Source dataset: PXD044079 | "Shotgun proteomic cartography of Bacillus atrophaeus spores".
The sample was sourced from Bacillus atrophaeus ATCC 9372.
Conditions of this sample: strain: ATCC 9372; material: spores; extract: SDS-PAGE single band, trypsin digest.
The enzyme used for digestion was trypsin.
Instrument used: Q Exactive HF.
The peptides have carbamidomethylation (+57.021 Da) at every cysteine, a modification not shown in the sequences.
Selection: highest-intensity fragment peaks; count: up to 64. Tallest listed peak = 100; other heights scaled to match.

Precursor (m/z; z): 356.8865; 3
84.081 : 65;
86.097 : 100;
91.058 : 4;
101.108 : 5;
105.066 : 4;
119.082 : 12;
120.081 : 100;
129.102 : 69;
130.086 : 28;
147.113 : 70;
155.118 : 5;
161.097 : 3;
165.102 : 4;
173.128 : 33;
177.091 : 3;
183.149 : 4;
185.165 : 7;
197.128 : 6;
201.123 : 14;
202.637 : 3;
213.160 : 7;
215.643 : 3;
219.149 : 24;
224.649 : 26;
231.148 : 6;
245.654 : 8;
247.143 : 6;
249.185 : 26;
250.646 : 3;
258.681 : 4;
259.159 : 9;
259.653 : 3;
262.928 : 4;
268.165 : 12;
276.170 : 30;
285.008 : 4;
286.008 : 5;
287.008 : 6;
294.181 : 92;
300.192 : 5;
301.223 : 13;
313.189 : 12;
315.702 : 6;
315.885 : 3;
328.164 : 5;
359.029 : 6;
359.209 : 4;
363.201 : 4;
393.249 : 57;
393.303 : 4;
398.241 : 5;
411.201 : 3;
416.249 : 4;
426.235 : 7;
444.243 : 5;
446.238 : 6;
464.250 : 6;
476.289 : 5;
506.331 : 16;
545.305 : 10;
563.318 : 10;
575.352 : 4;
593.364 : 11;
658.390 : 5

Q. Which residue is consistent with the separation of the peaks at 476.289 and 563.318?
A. Taking the difference yields 87.029, in agreement with serine (S), residue mass 87.032.

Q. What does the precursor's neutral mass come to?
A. 1067.638 Da = 3 × (m/z − 1.00728).

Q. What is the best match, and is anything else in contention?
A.
#1 FKTVSLVFK | 0.99

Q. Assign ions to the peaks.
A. 86.097 [imm. L/I], 120.081 [imm. F], 294.181 [y2], 147.113 [y1], 129.102 [y1-H2O], 84.081 [imm. K-NH3], 393.249 [y3], 173.128 [internal TV-CO], 276.170 [b2], 130.086 [y1-NH3], 219.149 [internal VF-CO], 506.331 [y4], 201.123 [internal TV], 593.364 [y5], 545.305 [b5-H2O], 563.318 [b5], 213.160 [internal LV], 185.165 [internal LV-CO], 247.143 [internal VF], 197.128 [y3²⁺], 476.289 [b4], 658.390 [b6-H2O], 101.108 [imm. K], 300.192 [internal VSL], 575.352 [y5-H2O], 416.249 [internal KTVS], 359.209 [b3-H2O]

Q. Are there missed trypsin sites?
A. 1 found, after K2.

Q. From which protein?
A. Metalloprotease (BATR1942_06230, A0ABM5LWT2), residues 24 to 32.

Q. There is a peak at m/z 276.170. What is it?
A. Ion: b2. m/z: 276.170. Corresponds to the first 2 residues (FK), charge 1+.